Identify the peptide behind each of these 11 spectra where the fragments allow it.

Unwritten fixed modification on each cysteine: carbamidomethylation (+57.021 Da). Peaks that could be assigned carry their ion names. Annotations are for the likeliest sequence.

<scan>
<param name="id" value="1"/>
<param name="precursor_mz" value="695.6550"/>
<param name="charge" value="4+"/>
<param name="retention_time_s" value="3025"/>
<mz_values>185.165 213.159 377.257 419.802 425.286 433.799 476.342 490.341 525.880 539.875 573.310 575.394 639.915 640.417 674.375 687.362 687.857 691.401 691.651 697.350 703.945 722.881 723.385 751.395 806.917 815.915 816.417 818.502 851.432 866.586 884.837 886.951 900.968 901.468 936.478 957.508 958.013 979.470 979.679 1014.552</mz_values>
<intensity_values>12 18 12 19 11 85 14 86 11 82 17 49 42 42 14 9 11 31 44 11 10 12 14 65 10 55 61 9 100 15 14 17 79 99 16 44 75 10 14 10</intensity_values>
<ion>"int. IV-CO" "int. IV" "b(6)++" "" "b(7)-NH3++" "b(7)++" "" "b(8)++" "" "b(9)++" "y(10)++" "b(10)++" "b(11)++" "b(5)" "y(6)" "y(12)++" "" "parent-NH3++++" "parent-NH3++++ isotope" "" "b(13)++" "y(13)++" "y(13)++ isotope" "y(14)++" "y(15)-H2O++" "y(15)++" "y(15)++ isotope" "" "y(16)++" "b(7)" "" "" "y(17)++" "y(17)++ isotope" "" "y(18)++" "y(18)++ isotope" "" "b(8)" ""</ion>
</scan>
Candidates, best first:
  KKRLNIIIVAEGAIDTQNKPITSEK - 90%

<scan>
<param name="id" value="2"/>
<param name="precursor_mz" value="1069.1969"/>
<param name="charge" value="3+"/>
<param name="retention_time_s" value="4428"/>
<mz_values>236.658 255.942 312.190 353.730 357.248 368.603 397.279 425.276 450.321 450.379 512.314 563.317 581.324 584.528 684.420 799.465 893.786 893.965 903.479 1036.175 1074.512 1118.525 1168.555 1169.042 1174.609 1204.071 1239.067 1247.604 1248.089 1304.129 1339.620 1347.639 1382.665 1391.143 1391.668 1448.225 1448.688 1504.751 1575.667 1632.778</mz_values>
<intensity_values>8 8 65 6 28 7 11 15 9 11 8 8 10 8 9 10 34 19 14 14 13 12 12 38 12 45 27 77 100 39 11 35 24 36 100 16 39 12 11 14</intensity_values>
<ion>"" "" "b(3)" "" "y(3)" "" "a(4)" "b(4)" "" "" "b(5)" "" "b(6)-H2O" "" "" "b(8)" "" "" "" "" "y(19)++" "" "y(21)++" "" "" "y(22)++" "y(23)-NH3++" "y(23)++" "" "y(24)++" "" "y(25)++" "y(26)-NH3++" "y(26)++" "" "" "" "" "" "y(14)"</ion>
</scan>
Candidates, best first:
  TPLLSSLSATSNNSTVACIDRN[Deamidated]GLQSCPIK - 75%
  TPLLSSLSATSNNSTVACIDRNGLQ[Deamidated]SCPIK - 10%

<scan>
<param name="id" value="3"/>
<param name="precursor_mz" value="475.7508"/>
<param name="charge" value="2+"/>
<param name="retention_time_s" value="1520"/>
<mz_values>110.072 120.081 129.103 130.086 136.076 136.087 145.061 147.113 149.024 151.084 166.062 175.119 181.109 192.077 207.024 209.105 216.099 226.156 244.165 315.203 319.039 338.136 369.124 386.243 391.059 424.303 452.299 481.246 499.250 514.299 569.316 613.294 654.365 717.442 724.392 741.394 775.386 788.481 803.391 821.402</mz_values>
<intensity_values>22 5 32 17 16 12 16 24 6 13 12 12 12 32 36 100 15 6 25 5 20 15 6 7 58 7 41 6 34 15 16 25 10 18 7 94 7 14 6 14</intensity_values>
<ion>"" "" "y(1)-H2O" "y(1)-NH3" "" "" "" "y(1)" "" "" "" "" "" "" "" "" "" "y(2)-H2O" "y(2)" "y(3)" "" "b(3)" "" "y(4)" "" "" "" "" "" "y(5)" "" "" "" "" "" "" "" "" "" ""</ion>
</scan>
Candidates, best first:
  [Gln->pyro-Glu]-QPEVQAAPK - 90%

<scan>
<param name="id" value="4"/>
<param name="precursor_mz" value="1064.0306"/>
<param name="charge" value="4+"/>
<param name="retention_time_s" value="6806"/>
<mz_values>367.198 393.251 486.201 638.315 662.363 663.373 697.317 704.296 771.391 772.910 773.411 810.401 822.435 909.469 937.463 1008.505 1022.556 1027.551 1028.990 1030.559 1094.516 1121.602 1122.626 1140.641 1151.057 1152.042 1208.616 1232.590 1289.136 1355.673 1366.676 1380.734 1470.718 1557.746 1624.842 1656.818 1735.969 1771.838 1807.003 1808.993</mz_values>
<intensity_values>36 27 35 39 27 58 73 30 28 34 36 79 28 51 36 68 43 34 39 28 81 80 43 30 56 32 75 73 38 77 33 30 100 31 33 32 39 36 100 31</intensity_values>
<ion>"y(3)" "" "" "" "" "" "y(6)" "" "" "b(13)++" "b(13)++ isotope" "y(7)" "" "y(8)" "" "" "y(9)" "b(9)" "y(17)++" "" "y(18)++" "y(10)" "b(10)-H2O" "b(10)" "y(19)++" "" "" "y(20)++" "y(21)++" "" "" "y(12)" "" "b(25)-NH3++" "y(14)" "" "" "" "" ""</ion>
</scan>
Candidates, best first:
  LEMNLGLQKIFQEMLYIMDWMDEMKVLVLSQDYGK selected as M+1 - 90%

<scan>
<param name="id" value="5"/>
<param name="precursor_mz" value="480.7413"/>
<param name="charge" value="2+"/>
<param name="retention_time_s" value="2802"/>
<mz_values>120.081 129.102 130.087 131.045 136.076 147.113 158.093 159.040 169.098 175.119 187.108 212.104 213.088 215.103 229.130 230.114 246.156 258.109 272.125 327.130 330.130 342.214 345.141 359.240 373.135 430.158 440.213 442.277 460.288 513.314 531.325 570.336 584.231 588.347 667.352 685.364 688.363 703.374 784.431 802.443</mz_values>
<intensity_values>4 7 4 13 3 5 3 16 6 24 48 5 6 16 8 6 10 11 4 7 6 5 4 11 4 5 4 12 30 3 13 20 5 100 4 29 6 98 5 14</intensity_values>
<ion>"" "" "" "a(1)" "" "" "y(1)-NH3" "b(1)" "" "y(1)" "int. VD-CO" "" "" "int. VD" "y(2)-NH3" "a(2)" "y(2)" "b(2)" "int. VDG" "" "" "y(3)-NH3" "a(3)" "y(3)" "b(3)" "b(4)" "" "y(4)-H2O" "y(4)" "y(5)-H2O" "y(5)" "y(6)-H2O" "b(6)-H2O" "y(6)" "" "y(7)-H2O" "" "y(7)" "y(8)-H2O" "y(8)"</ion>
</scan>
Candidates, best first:
  [Carbamyl]-DVDGATLAR - 99%

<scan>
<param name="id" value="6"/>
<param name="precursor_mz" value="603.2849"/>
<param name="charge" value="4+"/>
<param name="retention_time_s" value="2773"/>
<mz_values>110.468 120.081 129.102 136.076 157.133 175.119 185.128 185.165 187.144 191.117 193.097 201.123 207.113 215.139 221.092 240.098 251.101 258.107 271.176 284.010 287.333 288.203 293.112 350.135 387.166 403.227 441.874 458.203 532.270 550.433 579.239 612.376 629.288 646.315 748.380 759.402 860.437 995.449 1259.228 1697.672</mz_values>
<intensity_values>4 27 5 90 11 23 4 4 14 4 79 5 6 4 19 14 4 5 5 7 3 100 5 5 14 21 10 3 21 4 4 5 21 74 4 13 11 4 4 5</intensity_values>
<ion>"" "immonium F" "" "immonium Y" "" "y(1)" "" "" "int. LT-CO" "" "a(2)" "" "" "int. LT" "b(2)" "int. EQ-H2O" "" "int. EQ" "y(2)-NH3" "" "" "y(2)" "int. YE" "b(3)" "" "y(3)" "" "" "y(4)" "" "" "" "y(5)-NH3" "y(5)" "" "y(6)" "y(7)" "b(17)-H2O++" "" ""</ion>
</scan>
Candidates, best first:
  GYEQFAYDGKDYLTLNEDLR - 90%

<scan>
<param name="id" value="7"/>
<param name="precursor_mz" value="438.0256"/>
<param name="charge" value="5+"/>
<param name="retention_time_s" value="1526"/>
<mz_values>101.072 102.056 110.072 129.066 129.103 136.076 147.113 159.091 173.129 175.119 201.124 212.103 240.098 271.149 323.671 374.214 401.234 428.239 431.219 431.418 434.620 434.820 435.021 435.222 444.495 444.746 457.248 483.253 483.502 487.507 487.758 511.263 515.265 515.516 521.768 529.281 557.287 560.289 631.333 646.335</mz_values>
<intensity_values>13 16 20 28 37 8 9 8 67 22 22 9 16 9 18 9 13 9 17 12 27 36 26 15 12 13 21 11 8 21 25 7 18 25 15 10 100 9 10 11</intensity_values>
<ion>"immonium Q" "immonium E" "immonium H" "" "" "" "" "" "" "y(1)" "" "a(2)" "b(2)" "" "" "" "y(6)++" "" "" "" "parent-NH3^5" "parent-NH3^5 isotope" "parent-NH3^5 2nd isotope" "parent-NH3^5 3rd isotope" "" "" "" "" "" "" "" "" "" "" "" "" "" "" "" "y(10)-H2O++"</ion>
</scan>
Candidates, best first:
  [Gln->pyro-Glu]-QQGDHSLKEHELLEQQKR - 60%

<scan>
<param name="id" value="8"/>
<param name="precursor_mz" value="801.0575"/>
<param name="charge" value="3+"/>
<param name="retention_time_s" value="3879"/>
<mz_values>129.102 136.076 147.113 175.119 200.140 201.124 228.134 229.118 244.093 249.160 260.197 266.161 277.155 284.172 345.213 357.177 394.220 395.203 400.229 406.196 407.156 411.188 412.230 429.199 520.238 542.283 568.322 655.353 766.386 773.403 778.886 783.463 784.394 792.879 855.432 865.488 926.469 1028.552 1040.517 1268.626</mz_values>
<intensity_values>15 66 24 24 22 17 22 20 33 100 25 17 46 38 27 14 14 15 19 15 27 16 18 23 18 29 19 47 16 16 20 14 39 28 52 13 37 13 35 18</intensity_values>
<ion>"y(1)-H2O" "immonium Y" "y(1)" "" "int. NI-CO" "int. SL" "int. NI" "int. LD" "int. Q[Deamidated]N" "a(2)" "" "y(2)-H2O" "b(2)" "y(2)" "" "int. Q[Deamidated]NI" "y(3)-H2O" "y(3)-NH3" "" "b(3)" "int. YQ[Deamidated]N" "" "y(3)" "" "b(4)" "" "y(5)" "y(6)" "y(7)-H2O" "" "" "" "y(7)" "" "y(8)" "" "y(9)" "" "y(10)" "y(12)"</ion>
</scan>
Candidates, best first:
  IYQ[Deamidated]NIQDGSLDLNAAESGVQHK - 85%
  IYQN[Deamidated]IQDGSLDLNAAESGVQHK - 15%

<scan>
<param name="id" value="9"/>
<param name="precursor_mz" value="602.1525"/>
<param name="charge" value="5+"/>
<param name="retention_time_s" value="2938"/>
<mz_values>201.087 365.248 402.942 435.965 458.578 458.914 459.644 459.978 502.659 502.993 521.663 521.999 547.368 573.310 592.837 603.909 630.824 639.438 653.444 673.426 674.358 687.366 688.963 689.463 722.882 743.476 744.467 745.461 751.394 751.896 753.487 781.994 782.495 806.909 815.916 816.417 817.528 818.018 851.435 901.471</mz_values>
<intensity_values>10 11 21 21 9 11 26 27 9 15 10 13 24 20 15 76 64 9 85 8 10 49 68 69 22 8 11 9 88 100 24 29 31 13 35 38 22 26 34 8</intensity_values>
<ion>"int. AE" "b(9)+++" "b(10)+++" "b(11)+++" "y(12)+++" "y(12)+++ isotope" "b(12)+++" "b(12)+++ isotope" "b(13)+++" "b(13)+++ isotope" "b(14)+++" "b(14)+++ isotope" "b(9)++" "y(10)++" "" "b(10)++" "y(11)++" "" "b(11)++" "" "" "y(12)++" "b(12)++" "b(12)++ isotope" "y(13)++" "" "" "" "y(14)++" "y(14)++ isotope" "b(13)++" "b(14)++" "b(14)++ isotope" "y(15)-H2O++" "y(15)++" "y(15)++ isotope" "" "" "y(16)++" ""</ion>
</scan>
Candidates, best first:
  ARKKRLNIIIVAEGAIDTQNKPITSEK - 90%

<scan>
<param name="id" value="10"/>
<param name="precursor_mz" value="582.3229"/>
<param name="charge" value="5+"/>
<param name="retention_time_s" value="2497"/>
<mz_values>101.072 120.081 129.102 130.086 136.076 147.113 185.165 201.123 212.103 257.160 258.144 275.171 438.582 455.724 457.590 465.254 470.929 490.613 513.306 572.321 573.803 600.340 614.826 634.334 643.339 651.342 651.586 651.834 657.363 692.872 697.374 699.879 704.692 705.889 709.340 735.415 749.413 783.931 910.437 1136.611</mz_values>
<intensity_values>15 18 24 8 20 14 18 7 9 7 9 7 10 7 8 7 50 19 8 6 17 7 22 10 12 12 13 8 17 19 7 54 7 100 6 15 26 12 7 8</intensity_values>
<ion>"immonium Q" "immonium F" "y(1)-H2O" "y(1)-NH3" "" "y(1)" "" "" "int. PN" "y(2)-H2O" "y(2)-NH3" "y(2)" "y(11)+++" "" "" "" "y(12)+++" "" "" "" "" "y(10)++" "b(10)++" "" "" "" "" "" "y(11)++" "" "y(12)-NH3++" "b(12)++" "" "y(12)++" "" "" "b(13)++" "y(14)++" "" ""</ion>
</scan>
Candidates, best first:
  RPGRFDKEIEIGVPNAQDRLDILQK - 90%

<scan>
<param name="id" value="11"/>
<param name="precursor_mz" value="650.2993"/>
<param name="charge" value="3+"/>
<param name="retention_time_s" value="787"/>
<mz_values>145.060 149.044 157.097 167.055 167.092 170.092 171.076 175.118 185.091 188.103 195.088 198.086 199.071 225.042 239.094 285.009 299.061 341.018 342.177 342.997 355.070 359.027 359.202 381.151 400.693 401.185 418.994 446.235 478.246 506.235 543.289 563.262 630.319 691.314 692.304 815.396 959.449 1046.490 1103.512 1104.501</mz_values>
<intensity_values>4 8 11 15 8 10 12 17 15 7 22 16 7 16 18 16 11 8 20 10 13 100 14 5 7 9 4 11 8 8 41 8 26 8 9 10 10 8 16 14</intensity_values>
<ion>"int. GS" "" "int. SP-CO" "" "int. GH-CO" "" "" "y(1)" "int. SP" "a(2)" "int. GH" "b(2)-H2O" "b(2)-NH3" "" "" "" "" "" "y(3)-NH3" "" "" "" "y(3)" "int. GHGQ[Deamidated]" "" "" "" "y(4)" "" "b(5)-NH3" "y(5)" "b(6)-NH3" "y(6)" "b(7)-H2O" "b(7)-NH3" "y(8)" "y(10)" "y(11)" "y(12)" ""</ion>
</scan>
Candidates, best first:
  QSLGHGQ[Deamidated]HGSGSGQSPSPSR - 80%
  Q[Deamidated]SLGHGQHGSGSGQSPSPSR - 5%

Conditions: The specimen is from Homo sapiens. Protein digestion was performed with trypsin. MS/MS fragmentation: HCD.